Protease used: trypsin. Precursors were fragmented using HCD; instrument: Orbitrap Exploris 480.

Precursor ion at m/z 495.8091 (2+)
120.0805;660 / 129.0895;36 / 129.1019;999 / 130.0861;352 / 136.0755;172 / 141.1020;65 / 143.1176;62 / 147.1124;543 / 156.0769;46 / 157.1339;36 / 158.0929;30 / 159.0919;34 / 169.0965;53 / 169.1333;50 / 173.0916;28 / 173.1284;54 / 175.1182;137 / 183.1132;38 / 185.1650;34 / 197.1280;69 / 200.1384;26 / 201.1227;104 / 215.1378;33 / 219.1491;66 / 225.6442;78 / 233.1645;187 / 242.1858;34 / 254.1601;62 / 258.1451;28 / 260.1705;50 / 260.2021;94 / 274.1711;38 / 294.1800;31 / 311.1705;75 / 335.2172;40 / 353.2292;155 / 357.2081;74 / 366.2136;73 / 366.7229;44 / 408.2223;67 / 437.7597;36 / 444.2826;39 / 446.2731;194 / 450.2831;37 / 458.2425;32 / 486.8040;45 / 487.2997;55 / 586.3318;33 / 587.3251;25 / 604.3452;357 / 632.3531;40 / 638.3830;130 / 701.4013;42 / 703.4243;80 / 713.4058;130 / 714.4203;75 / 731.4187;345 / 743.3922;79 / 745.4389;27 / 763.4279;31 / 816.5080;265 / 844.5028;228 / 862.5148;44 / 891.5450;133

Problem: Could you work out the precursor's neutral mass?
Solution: 989.604 Da, i.e. (m/z − 1.00728) × 2.

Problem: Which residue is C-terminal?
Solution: Residue: lysine (K).

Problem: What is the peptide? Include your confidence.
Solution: VPRPPPSLK, 99%

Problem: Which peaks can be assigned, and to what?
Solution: 129.1019 y1-H2O | 147.1124 y1 | 130.0861 y1-NH3 | 731.4187 b7 | 816.5080 a8 | 844.5028 b8 | 446.2731 y8++ | 353.2292 b3 | 891.5450 y8 | 638.3830 y6 | 713.4058 b7-H2O | 703.4243 a7 | 225.6442 b4++ | 357.2081 b7-H2O++ | 366.2136 b7++ | 197.1280 b2 | 487.2997 precursor-NH3++ | 169.1333 a2 | 486.8040 precursor-H2O++ | 335.2172 b3-H2O | 632.3531 internal PRPPPS | 444.2826 y4 | 274.1711 b5++ | 450.2831 b4 | 437.7597 y8-NH3++ | 242.1858 y2-H2O

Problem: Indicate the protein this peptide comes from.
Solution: Large ribosomal subunit protein uL29c (RPL29, Q9FJP3), residues 147 to 155; number of other genes with the same peptide: 1.

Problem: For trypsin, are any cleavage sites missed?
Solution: It has none.